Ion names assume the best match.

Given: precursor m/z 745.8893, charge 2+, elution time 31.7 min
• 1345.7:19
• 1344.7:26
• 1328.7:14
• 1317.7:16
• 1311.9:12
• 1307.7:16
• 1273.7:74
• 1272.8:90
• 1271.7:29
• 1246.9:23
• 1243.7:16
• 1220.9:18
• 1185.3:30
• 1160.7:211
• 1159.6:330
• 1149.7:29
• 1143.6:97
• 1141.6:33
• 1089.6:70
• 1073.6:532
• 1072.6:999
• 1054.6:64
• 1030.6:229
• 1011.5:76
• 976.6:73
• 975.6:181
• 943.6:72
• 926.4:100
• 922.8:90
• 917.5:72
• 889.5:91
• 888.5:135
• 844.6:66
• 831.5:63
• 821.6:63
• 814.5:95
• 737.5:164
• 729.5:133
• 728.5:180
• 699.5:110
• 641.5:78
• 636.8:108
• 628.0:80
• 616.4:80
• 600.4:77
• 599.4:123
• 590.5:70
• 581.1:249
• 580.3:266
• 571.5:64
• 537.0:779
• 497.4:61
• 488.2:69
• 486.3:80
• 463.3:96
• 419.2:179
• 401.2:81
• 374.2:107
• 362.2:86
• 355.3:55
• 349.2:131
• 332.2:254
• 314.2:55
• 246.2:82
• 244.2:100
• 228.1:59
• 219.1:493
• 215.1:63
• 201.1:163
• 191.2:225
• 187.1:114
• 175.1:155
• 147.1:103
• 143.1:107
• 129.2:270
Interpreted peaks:
129.2,y_1-H2O
147.1,y_1
191.2,a_2
201.1,b_2-H2O
219.1,b_2
228.1,y_2-H2O
246.2,y_2
314.2,b_3-H2O
332.2,b_3
374.2,y_3
401.2,b_4-H2O
419.2,b_4
537.0,y_11²⁺
571.5,y_12-H2O²⁺
580.3,y_12²⁺
628.0,y_13-H2O²⁺
636.8,y_13²⁺
641.5,y_6
814.5,y_8-NH3
831.5,y_8
888.5,y_9
889.5,y_9 13C
975.6,y_10
976.6,y_10 13C
1054.6,y_11-H2O
1072.6,y_11
1073.6,y_11 13C
1089.6,a_12
1141.6,y_12-H2O
1159.6,y_12
1160.7,y_12 13C
1272.8,y_13
1273.7,y_13 13C
1344.7,b_14
1345.7,b_14 13C
ID: SMLSPSGSCGPIKVK
Certainty: firm, 98%
Mods: none
Precursor mass error: +0.5 ppm
Matched intensity: 66%
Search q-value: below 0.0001
Species: Mus musculus

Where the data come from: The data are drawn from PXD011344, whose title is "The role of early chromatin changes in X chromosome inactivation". Derived from Mus musculus. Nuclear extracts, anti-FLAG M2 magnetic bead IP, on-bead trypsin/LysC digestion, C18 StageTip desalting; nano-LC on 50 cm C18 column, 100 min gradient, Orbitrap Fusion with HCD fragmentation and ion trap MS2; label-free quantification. Sample details: strain: TX1072 female embryonic stem cell line or derived clone; material: embryonic stem cell nuclear extract; extract: anti-FLAG immunoprecipitation, on-bead digest. Peptides were produced with trypsin as the protease. Setup: Orbitrap Fusion, HCD. Fragment masses are of low resolution, good to about 0.5 m/z.